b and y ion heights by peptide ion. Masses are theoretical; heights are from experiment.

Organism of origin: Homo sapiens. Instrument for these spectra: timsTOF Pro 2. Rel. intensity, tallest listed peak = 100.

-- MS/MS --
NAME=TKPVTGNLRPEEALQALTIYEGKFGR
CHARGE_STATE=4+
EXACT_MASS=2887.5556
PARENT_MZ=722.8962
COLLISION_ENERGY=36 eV
Peak m/z;rel_int;Ion
230.150;38;b2
232.140;68;y2
327.203;54;b3
379.209;28;y3
426.271;34;b4
428.719;58;y7^2
485.261;100;y8^2
507.304;10;y4
527.319;42;b5
535.785;81;y9^2
564.325;73;y5
584.340;23;b6
592.327;35;y10^2
597.336;24;b11^2
627.846;35;y11^2
661.857;65;b12^2
693.368;24;y6
697.375;38;b13^2
698.383;24;b7
817.947;56;b15^2
853.465;58;b16^2
856.431;78;y7
969.515;21;y8
1039.555;34;y18^2
1070.563;58;y9
1181.629;11;y21^2
1183.647;11;y10
1232.153;19;y22^2
1254.684;32;y11
1255.684;10;b23^2
1281.687;10;y23^2
1382.743;22;y12

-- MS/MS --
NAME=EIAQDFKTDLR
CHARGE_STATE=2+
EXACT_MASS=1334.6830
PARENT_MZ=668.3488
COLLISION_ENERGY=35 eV
Peak m/z;rel_int;Ion
243.134;34;b2
288.203;100;y2
314.171;21;b3
403.230;36;y3
442.230;21;b4
504.278;86;y4
632.373;45;y5
779.441;38;y6
894.468;29;y7
1022.527;21;y8
1048.495;20;b9
1093.564;37;y9

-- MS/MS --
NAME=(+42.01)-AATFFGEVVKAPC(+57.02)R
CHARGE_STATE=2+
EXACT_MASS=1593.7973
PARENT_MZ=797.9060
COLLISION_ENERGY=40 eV
Peak m/z;rel_int;Ion
286.140;85;b3
432.202;52;y3
433.208;41;b4
503.239;94;y4
631.334;70;y5
730.403;20;y6
766.341;100;b7
829.471;41;y7
958.514;20;y8
1162.604;19;y10
1163.609;43;b11
1410.720;43;y12

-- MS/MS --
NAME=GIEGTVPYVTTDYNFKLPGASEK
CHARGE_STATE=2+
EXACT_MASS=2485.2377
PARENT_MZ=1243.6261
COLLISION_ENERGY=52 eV
Peak m/z;rel_int;Ion
363.187;40;y3
434.225;53;y4
458.225;32;b5
491.246;36;y5
557.293;69;b6
588.299;72;y6
701.383;65;y7
817.409;13;b8
829.478;20;y8
916.477;100;b9
1233.600;45;b12
1253.652;43;y11
1368.679;28;y12

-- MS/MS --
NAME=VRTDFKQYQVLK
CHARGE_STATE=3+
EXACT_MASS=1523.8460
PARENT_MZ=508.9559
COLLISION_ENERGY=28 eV
Peak m/z;rel_int;Ion
357.224;31;b3
438.240;58;b7^2
472.251;100;b4
487.324;50;y4
519.772;24;b8^2
619.320;67;b5
650.387;21;y5
713.396;35;y11^2
747.415;30;b6
778.446;8;y6
875.473;19;b7
1038.537;20;b8

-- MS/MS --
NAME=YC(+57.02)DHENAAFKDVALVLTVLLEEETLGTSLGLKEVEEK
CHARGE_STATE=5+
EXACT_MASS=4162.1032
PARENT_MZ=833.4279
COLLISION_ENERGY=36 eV
Peak m/z;rel_int;Ion
353.118;55;b5^2
481.177;32;b8^2
504.266;11;y4
645.351;39;y12^2
752.417;54;y14^2
761.325;11;b13^2
761.404;26;y6
817.867;10;b14^2
867.401;25;b15^2
881.459;20;y16^2
923.943;40;b16^2
931.509;33;y8
945.981;100;y17^2
974.467;44;b17^2
1002.523;35;y18^2
1044.594;11;y9
1059.065;36;y19^2
1108.415;23;b9
1108.599;10;y20^2
1159.123;9;y21^2
1402.779;9;y13